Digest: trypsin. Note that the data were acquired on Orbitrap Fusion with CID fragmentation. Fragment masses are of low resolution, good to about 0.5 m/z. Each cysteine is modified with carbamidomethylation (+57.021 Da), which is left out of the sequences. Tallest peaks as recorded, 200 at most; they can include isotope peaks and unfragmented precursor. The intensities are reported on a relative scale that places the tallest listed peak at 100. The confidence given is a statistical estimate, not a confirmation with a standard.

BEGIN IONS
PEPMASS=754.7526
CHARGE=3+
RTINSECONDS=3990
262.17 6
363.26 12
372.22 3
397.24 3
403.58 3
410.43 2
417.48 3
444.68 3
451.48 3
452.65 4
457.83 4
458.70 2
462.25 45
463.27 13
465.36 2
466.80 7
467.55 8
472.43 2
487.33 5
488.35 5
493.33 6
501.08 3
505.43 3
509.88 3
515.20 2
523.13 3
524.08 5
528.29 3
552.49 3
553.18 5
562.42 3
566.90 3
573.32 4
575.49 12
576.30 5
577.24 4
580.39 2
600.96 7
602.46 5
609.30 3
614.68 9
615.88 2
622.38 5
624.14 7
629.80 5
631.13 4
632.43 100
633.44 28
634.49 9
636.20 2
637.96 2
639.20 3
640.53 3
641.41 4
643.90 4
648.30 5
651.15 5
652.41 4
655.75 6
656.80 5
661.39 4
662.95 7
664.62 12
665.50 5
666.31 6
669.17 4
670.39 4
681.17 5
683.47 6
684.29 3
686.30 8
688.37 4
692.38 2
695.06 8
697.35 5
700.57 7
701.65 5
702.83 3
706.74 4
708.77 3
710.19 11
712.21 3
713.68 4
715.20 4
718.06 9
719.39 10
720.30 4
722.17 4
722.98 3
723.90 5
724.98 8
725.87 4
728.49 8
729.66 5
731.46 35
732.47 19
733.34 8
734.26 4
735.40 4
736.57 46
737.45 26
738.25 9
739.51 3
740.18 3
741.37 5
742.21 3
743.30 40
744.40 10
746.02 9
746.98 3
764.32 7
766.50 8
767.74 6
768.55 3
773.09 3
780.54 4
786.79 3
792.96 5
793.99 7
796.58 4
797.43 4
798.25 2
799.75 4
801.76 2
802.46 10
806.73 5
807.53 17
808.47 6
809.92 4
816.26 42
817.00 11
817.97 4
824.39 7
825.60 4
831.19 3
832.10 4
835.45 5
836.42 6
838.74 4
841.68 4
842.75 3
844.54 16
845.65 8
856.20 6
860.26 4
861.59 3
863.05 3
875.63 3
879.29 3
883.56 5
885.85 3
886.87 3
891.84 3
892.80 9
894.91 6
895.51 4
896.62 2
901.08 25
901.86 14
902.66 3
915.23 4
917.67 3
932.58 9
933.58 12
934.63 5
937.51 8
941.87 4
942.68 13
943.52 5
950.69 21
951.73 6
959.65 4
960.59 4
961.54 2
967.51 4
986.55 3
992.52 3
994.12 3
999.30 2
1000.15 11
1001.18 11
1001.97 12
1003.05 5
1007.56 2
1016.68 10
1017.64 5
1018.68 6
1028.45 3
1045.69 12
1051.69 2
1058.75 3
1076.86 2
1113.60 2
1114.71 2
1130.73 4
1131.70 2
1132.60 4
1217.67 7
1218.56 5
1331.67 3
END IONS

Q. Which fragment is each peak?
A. 262.17: y2, 363.26: y3, 462.25: y4, 575.49: y5, 632.43: y6, 731.46: y7, 844.54: y8, 959.65: y9, 1016.68: y10, 1130.73: y11, 1217.67: y12, 493.33: b4, 580.39: b5, 736.57: b7, 932.58: b9, 1045.69: b10, 710.19: b14 2+, 816.26: b16 2+, 901.08: b18 2+, 950.69: b19 2+, 1001.18: b20 2+, 719.39: b7-NH3, 463.27: y4 13C, 576.30: y5 13C, 633.44: y6 13C, 720.30: b7-NH3 13C, 732.47: y7 13C, 737.45: b7 13C, 845.65: y8 13C, 1131.70: y11 13C, 1218.56: y12 13C

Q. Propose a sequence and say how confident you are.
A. QHNISGVPVLSNGDLVGIVTSR
Match probability: 99%
Next best: none close

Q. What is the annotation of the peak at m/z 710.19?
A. The signal at m/z 710.19 corresponds to b14 2+, namely the first 14 residues (QHNISGVPVLSNGD), charge 2+.

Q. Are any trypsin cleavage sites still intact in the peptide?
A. No site was missed.

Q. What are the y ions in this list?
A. y2, y3, y4, y5, y6, y7, y8, y9, y10, y11 and y12.

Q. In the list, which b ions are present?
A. b4, b5, b7, b9, b10, b14, b16, b18, b19 and b20.